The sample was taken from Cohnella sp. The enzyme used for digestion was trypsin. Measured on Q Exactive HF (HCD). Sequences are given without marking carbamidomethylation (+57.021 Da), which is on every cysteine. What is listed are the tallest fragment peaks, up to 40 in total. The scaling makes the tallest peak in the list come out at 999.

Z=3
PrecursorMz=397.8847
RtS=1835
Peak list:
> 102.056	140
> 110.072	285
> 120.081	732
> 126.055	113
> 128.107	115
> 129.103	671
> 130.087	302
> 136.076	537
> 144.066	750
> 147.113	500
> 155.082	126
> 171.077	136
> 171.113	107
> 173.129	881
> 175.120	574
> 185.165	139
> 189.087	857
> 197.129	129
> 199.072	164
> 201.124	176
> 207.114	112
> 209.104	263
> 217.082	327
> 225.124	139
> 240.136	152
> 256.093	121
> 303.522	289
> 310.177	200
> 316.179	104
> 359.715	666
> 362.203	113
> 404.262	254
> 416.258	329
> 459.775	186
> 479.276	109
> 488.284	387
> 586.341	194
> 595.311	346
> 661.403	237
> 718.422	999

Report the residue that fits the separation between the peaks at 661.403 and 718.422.
They sit 57.019 apart, and that matches glycine (G) (residue mass 57.021).

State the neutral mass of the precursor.
M = (m/z − 1.00728) × 3 = 1190.632 Da.

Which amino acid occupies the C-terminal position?
R, arginine.

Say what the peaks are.
y1+ +R (175.12); y3+ +TK (404.26); y6+ +GSI (661.40); y7+ +G (718.42); y7++ (359.72); y8++ +I (416.26); y9++ +S (459.78); y10++ +G (488.28); b2+ +DT (217.08); y10-H2O++ (479.28); b2-H2O+ (199.07); b3-H2O+ (256.09); a2+ (189.09); internal IG (171.11); internal SI-CO (173.13); internal SI (201.12)

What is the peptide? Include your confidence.
1. DTGSIGGSITKR 99%

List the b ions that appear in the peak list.
b2.

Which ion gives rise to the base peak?
Identity of m/z 718.422: y7+ - the last 7 residues (GGSITKR), charge 1+.